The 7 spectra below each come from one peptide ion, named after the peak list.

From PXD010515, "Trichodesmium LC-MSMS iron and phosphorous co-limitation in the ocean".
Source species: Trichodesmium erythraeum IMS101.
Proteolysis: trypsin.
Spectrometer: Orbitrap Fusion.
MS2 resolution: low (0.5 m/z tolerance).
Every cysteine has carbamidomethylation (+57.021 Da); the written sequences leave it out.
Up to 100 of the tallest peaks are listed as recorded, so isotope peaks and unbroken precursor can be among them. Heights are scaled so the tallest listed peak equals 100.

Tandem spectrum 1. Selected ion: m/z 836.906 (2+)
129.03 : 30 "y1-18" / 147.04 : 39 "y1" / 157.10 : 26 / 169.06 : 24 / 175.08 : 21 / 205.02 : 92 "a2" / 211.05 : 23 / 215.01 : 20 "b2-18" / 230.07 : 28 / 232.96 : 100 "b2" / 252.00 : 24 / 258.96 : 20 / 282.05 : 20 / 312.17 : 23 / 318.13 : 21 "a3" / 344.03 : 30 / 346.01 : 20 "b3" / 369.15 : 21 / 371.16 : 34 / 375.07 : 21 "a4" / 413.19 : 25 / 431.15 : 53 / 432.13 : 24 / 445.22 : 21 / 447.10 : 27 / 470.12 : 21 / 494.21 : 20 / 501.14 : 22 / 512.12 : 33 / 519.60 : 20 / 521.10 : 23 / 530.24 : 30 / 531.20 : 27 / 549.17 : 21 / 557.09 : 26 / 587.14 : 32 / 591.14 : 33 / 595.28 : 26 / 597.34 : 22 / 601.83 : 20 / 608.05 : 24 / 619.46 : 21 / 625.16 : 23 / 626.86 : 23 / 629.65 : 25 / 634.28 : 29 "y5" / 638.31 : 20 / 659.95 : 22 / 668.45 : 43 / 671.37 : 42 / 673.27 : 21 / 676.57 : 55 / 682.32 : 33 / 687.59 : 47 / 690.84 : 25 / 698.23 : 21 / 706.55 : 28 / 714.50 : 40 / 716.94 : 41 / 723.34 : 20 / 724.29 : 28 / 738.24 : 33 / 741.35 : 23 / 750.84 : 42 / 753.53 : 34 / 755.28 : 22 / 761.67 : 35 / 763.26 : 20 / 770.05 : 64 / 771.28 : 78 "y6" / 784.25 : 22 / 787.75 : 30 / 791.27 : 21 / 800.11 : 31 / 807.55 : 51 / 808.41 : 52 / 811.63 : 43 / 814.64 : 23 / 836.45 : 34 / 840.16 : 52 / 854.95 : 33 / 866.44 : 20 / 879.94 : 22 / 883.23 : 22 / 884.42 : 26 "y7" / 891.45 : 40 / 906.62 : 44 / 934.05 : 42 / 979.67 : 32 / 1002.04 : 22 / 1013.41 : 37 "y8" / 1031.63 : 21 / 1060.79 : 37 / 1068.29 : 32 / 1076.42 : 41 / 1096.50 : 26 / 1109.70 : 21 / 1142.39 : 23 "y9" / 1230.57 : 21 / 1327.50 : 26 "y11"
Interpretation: TMIGQEELHNMEIK (prob. 99%)
Monoisotopic mass: 1671.7960 Da
Bonds covered: 8 of 13
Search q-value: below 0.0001
Source protein: Ferritin and Dps (Tery_2787, Q110V6)
Protein positions: 127-140
Organism: Trichodesmium erythraeum

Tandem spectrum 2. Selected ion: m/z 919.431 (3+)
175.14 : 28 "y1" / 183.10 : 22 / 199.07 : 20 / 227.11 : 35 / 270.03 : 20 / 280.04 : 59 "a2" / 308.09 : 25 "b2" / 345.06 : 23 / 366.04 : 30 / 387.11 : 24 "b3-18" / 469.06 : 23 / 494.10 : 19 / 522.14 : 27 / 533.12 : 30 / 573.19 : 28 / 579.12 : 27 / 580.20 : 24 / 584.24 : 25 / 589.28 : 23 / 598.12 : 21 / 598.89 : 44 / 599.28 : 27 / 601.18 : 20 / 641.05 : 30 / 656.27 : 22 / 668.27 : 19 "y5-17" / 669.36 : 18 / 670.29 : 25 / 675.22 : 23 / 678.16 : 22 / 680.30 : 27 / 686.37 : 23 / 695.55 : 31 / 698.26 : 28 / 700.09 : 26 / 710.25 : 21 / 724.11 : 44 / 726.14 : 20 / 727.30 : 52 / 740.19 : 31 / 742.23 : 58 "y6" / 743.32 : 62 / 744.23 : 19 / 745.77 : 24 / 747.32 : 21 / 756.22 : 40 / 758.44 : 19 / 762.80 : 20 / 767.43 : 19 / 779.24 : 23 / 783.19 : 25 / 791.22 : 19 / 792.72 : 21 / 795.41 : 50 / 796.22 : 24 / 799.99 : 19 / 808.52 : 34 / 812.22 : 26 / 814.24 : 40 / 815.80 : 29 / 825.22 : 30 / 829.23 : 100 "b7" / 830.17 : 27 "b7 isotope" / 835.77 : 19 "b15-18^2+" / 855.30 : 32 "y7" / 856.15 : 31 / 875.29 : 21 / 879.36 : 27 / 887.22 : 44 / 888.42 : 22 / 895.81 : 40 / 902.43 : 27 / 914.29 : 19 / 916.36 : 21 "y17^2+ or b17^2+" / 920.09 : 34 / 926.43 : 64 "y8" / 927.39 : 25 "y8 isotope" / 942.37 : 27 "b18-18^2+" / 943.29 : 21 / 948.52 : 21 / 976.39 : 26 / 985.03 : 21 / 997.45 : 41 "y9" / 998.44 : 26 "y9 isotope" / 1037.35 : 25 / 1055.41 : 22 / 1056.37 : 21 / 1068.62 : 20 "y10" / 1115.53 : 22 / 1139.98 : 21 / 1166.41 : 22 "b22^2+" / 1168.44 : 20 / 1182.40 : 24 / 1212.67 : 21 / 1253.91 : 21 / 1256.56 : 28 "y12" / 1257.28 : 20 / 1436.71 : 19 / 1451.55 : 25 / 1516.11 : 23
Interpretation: CFPETGHPM(ox)DALQTSAAALGLFYSR (prob. 99%)
Monoisotopic mass: 2755.2734 Da
Bonds covered: 10 of 24
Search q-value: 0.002
Source protein: Citrate synthase (Tery_1580, Q115G4)
Protein positions: 89-113
Organism: Trichodesmium erythraeum

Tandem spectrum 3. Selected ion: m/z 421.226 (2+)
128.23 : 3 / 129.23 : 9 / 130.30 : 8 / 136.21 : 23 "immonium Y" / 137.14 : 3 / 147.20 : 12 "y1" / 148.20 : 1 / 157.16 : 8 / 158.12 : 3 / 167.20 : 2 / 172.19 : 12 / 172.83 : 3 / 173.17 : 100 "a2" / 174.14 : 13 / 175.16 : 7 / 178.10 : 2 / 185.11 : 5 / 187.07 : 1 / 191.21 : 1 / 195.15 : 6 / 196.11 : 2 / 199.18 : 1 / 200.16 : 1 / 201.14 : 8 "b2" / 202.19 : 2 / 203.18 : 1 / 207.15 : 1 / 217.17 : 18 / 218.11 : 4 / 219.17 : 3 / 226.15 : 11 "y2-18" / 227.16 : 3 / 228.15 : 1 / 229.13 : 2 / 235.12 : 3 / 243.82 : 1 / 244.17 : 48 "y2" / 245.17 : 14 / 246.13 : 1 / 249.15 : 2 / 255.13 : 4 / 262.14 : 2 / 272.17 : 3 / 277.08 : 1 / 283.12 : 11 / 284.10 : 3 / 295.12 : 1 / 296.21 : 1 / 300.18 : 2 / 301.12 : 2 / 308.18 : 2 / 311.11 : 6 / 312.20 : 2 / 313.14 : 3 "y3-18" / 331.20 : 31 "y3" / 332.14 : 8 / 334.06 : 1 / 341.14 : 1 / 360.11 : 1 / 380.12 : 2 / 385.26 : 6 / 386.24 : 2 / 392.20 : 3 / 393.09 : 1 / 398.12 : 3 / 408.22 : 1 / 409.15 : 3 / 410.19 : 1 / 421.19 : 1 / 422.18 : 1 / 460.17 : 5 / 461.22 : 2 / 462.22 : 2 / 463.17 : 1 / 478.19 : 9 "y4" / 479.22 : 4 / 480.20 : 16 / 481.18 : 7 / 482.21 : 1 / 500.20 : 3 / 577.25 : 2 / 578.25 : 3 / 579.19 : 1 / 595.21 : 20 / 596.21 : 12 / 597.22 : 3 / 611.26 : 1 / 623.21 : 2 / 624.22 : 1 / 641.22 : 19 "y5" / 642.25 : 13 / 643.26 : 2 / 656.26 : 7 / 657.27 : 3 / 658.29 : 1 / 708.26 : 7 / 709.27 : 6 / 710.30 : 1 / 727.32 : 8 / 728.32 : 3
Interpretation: SLYFSPK (prob. 98%)
Monoisotopic mass: 840.4382 Da
Bonds covered: 5 of 6
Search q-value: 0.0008
Source protein: Uncharacterized protein (Tery_4045, Q10XG5)
Protein positions: 100-106
Organism: Trichodesmium erythraeum

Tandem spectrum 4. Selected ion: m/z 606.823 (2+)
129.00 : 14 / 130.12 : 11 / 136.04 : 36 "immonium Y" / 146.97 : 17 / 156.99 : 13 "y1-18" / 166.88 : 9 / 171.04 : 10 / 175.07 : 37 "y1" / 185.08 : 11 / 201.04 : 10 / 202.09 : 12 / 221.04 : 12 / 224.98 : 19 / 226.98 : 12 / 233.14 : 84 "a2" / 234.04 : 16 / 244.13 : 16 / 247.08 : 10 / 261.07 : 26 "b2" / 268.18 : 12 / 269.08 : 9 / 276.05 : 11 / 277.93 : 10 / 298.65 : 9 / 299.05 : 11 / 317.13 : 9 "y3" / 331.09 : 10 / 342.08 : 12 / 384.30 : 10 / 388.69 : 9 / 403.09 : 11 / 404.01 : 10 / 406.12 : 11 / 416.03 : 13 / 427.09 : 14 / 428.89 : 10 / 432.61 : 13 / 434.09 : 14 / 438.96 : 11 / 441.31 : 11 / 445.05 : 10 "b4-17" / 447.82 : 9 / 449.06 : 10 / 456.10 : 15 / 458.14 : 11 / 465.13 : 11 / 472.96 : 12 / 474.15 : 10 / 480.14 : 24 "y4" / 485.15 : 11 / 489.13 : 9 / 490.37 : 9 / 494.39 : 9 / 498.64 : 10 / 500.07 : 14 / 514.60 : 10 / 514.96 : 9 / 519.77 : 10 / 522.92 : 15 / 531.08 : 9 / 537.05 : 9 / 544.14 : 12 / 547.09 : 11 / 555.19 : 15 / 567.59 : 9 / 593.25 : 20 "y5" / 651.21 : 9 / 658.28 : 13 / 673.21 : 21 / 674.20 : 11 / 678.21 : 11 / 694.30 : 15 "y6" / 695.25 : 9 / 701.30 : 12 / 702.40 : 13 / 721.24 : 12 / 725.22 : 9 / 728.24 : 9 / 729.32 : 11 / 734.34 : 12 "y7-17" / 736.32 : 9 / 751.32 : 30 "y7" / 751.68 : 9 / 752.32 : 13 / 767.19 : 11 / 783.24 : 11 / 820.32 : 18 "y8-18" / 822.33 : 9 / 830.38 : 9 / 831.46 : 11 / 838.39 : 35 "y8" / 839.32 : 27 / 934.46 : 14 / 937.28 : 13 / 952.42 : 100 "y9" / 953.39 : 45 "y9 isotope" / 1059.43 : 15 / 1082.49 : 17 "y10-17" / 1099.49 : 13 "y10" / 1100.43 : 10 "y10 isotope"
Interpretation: LFNSGTLYAAR (prob. 99%)
Monoisotopic mass: 1211.6299 Da
Bonds covered: 9 of 10
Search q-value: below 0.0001
Source protein: Twin-arginine translocation pathway signal (Tery_3845, Q10XY7)
Protein positions: 403-413
Organism: Trichodesmium erythraeum

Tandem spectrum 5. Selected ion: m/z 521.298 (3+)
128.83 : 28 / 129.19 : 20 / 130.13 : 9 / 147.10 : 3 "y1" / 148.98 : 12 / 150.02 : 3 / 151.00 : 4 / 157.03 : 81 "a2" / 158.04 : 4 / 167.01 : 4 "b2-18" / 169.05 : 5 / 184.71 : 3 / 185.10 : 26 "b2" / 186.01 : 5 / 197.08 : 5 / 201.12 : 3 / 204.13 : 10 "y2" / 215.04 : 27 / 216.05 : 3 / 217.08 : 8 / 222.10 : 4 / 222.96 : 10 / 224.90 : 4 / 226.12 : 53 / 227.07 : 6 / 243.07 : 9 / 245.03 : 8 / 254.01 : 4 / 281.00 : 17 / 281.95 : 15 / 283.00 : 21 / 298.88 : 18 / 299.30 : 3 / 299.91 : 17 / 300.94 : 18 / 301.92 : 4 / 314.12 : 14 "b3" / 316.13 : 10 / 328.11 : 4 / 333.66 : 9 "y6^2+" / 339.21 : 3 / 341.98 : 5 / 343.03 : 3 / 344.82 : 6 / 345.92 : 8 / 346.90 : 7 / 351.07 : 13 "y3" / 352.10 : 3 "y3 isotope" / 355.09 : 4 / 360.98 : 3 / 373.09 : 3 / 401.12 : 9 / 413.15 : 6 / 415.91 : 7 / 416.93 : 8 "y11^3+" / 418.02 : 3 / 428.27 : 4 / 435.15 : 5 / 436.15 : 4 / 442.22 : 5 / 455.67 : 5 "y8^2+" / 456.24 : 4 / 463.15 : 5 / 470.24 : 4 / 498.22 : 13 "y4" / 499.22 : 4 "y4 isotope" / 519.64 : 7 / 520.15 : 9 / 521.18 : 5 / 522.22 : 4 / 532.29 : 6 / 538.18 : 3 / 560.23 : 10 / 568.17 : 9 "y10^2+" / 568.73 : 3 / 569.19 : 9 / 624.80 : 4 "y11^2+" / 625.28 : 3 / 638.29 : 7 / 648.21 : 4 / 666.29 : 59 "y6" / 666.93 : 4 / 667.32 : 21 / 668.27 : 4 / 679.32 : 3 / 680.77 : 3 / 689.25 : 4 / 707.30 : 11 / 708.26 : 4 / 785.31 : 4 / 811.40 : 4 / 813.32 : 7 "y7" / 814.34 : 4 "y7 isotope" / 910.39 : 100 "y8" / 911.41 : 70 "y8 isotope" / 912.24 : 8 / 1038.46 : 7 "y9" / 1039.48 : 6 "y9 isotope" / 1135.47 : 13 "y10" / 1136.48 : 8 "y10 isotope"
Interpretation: ALEIPKPFPAFFGK (prob. 99%)
Monoisotopic mass: 1560.8704 Da
Bonds covered: 11 of 13
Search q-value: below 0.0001
Source protein: Glutathione S-transferase-like (Tery_2440, Q112B9)
Protein positions: 206-219
Organism: Trichodesmium erythraeum

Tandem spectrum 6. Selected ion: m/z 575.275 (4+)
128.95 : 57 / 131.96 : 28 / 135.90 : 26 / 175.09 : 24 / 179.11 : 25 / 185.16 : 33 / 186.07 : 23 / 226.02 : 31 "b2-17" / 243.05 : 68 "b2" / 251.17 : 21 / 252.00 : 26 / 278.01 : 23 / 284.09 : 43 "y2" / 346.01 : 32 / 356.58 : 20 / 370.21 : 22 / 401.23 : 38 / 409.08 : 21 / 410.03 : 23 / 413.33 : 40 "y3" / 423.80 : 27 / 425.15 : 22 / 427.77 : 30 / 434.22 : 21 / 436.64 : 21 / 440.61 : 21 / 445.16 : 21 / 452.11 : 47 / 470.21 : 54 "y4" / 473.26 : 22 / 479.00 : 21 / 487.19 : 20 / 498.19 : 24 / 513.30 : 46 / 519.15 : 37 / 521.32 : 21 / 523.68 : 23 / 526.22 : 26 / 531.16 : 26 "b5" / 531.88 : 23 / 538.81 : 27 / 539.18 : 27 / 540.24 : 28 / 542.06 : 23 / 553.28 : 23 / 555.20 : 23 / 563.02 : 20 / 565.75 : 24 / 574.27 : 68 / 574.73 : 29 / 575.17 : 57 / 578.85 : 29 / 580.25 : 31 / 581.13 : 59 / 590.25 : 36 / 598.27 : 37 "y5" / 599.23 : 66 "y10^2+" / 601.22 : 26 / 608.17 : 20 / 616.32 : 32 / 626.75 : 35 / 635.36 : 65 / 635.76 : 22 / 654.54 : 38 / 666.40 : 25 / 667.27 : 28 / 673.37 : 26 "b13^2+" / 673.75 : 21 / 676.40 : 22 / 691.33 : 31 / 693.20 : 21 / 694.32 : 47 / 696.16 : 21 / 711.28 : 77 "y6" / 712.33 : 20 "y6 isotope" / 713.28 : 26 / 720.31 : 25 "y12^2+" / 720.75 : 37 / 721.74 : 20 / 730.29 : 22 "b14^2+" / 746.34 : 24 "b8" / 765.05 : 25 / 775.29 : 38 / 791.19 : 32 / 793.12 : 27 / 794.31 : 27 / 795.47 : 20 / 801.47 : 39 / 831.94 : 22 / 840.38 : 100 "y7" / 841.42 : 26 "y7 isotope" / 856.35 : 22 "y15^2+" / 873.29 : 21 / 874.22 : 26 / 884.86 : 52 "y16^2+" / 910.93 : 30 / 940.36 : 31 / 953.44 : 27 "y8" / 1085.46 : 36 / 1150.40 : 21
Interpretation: NQCGAGGTIKDNEIEIQGEHK (prob. 99%)
Monoisotopic mass: 2297.0706 Da
Bonds covered: 13 of 20
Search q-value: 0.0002
Source protein: Translation initiation factor 1 (EIF-1/SUI1) (Tery_3343, Q10Z78)
Protein positions: 83-103
Organism: Trichodesmium erythraeum

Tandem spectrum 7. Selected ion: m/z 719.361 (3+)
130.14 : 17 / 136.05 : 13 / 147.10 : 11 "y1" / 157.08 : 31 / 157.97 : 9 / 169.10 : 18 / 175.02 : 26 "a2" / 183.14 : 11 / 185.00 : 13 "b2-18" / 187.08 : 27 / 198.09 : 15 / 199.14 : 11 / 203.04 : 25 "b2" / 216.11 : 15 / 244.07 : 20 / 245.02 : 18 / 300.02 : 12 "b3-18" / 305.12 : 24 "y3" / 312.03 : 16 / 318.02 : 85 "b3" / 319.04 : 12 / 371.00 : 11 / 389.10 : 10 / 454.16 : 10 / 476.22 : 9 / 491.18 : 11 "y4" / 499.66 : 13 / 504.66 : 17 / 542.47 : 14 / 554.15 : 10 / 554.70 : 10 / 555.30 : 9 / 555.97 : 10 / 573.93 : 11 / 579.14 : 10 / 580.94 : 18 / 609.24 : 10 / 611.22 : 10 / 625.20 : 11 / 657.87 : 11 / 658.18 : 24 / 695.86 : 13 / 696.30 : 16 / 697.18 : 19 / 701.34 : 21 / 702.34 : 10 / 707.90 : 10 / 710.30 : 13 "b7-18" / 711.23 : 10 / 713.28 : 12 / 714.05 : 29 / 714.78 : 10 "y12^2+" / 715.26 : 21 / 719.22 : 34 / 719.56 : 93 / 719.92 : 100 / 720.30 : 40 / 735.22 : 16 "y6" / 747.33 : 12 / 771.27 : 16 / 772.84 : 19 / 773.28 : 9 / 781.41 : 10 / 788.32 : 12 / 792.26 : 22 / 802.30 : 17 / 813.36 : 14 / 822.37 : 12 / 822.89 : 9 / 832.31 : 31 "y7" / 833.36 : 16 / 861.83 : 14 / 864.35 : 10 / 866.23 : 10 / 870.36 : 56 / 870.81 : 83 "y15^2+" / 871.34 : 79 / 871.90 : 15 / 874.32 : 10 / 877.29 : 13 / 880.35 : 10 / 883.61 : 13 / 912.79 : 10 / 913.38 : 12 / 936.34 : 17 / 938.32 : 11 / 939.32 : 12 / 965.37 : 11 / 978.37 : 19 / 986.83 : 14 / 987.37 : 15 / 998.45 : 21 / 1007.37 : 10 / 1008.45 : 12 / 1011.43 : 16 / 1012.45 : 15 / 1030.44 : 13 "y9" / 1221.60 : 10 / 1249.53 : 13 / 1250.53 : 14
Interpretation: SDDVPVDIERPTPPFWGTK (prob. 99%)
Monoisotopic mass: 2155.0586 Da
Bonds covered: 10 of 18
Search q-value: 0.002
Source protein: Methionine synthase (Tery_1073, Q116Y2)
Protein positions: 916-934
Organism: Trichodesmium erythraeum